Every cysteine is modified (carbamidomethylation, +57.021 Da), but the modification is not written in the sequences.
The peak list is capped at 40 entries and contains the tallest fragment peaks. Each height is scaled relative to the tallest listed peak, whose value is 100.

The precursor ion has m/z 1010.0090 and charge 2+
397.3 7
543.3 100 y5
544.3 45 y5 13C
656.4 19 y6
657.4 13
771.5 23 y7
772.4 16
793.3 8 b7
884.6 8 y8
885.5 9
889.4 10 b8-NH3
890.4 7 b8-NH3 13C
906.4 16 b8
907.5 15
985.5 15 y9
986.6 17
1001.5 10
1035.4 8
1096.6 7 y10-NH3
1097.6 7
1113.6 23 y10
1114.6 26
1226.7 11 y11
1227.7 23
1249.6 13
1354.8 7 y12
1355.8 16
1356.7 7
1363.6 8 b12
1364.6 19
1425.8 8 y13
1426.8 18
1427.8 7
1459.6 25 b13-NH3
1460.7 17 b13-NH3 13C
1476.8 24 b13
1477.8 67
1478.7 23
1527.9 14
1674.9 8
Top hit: CGQFTAQIQTLDIPGEIK
Certainty: 0.99
Modifications: only the fixed ones | Formula: C88H143N23O29S | Share of listed intensity explained: 53% | Cleavages seen: 9 of 17 | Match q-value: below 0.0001 | Source protein: Tr-type G domain-containing protein (AB1Y20_019518, A0AB34JRC3) | Measured neutral mass: 2018.003 Da

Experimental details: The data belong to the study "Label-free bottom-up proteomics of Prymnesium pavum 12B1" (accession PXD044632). The origin of the sample is Prymnesium parvum. Sample details: strain: 12B1; material: lyophilized cell pellet; extract: tryptic peptides (urea/SDS lysate). The protein sample was treated with trypsin for digestion. Measured on Orbitrap Fusion (CID). Fragment masses are of low resolution, good to about 0.5 m/z.